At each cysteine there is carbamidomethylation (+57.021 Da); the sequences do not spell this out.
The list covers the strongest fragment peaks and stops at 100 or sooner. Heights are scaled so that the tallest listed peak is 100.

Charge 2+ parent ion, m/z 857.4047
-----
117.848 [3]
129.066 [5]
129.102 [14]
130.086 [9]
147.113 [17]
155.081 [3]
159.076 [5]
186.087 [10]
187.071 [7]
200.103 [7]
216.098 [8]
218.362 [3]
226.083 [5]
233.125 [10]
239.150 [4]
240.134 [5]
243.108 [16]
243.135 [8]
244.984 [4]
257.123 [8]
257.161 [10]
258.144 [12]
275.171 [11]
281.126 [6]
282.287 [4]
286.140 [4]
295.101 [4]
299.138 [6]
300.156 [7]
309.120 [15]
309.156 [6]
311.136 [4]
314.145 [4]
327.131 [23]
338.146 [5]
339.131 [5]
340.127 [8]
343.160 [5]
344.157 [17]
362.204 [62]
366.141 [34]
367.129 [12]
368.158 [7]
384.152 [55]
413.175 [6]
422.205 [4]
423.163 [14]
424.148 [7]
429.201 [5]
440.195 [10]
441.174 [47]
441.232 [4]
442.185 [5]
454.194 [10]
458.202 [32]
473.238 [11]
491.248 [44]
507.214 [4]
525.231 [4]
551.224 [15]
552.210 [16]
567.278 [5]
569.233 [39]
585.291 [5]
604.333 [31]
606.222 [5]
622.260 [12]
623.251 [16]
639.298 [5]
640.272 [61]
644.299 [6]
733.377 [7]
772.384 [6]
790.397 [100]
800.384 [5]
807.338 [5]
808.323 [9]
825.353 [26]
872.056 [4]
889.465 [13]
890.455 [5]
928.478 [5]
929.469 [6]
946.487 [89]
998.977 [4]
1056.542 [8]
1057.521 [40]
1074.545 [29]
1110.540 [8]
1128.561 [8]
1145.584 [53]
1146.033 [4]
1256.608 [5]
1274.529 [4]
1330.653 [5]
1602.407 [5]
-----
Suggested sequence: [-17.0265]-QNTGGQAQGVGEIESQK (confident)
Modifications: cyclisation to pyroglutamate on the N-terminus; Calculated monoisotopic mass: 1712.7966 Da; Mass error: -1.0 ppm; Backbone bonds with an ion: 15 of 16; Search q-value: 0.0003; Precursor neutral mass: 1712.795 Da; Order taken from the database: Q1-N2
Interpreted peaks: y_1 = 147.113, y_2 = 275.171, y_3 = 362.204, y_4 = 491.248, y_5 = 604.333, y_6 = 733.377, y_7 = 790.397, y_8 = 889.465, y_9 = 946.487, y_10 = 1074.545, y_11 = 1145.584, y_13 = 1330.653, b_2 = 226.083, b_3 = 327.131, b_4 = 384.152, b_5 = 441.174, b_6 = 569.233, b_7 = 640.272, b_9 = 825.353, y_1-H2O = 129.102, y_1-NH3 = 130.086, y_2-H2O = 257.161, y_2-NH3 = 258.144, y_4-H2O = 473.238, y_7-H2O = 772.384, y_9-H2O = 928.478, y_9-NH3 = 929.469, y_10-H2O = 1056.542, y_10-NH3 = 1057.521, y_11-NH3 = 1128.561, y_12-NH3 = 1256.608, b_3-H2O = 309.120, b_4-H2O = 366.141, b_4-NH3 = 367.129, b_5-H2O = 423.163, b_5-NH3 = 424.148, b_6-H2O = 551.224, b_6-NH3 = 552.210, b_7-H2O = 622.260, b_9-H2O = 807.338, b_9-NH3 = 808.323, a_3 = 299.138, internal TG = 159.076, internal GQ = 186.087, internal GE = 187.071, internal QA = 200.103, internal NT = 216.098, internal GGQ = 243.108, internal EI = 243.135, internal GQA = 257.123, internal VGE = 286.140, internal GEI = 300.156, internal GGQA = 314.145, internal GVGE = 343.160, internal TGGQ = 344.157, internal GEIE = 429.201

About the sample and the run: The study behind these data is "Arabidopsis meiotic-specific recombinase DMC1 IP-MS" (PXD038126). Material from Arabidopsis thaliana was analysed. Enzyme used for proteolysis: trypsin. Measured on Orbitrap Fusion Lumos (HCD).